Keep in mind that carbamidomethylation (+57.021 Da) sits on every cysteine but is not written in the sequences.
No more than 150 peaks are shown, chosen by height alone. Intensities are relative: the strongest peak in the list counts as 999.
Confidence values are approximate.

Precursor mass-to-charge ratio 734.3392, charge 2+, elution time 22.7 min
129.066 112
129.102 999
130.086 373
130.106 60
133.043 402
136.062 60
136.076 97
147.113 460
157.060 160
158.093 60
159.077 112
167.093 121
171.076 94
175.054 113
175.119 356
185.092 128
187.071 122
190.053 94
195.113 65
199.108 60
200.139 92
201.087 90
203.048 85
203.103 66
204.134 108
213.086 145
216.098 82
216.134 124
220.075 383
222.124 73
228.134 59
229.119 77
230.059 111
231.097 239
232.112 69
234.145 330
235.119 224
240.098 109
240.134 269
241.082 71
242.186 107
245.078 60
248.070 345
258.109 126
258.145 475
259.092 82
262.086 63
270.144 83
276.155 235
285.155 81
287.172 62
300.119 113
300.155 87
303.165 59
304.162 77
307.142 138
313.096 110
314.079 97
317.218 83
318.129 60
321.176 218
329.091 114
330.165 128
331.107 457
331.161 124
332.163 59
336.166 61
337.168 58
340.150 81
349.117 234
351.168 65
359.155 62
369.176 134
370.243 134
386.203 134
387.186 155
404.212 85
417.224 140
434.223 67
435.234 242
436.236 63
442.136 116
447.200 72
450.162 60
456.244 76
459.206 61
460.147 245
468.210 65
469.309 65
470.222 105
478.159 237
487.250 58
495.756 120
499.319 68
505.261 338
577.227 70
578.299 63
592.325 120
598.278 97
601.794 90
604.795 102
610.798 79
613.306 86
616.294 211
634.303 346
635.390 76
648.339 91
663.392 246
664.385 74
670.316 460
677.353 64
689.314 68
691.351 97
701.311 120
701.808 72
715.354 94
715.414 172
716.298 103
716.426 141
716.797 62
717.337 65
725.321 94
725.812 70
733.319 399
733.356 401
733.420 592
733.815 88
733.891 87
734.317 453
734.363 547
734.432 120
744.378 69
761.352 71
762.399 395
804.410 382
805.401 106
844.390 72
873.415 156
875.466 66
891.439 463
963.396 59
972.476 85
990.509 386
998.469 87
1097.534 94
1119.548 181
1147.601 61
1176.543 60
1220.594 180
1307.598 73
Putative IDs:
#1 CSTEVEKETQEK [99%]
Modified residues: only the fixed ones | Elemental formula: C58H98N16O26S | Monoisotopic mass: 1466.6559 Da | From protein: V-type proton ATPase subunit G 1 (ATP6V1G1, O75348) | Species: Homo sapiens | Neutral mass: 1466.664 Da | Residues the ladder does not order: C1-S2
Annotated peaks: y1-H2O 129.102; y2-H2O 258.145; y7 891.439; y1 147.113; b3-H2O 331.107; a1 133.043; y6 762.399; y8 990.509; a2 220.075; y1-NH3 130.086; y5 634.303; b2 248.070; y4 505.261; b4-H2O 460.147; internal TE 231.097; b4 478.159; y2 276.155; b3 349.117; y5-H2O 616.294; y9 1119.548; y10 1220.594; y3-NH3 387.186; internal TE-H2O 213.086; y3-H2O 386.203; internal TEV 330.165; internal QE 258.109; y8^2 495.756; internal STE-H2O 300.119; b2-H2O 230.059; internal QE-H2O 240.098; y10-H2O^2 601.794; y3 404.212; y10^2 610.798; internal EV 229.119; b5 577.227; internal TE-CO 203.103; internal ETQ 359.155; internal TEVE 459.206; internal STE 318.129; y1-H2O isotope 130.106; a4 450.162; y4-H2O 487.250

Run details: The sample was obtained from Homo sapiens. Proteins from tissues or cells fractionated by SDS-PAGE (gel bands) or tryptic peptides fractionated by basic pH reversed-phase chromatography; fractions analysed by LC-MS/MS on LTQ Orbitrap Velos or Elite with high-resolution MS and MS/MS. Sample conditions: clinical group: histologically normal; time: fetal; material: liver; extract: basic reversed-phase peptide fractionation; method: basic reversed-phase fractionation, LTQ Orbitrap Elite; fraction: 23. Peptides were fragmented with HCD.